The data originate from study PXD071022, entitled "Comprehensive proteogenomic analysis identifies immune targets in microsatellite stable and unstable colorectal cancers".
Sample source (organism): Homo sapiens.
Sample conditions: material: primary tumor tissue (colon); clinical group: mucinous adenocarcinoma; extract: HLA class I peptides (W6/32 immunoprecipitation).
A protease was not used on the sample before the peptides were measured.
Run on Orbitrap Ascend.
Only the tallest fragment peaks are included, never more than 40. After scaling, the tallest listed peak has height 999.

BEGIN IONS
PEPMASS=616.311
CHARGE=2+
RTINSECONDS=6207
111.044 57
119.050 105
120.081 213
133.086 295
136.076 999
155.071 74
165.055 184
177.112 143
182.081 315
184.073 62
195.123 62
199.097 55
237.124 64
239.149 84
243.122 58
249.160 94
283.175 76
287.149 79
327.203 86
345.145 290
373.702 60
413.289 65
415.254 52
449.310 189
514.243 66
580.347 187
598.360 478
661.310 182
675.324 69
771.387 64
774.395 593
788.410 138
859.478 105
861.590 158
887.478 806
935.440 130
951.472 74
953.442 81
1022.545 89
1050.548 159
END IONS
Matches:
* VYNHFLLYY	99%
Calculated monoisotopic mass: 1230.6073 Da; Matched intensity: 53%; Protein match: Transcription elongation factor SPT6 (SUPT6H, Q7KZ85); Residues: 463-471; Precursor neutral mass: 1230.607 Da
Peak annotations:
Y immonium: 136.076
b7: 887.478
b6: 774.395
y1: 182.081
y2: 345.145
F immonium: 120.081
b5: 661.310
b8: 1050.548
a7: 859.478
a8: 1022.545
b4: 514.243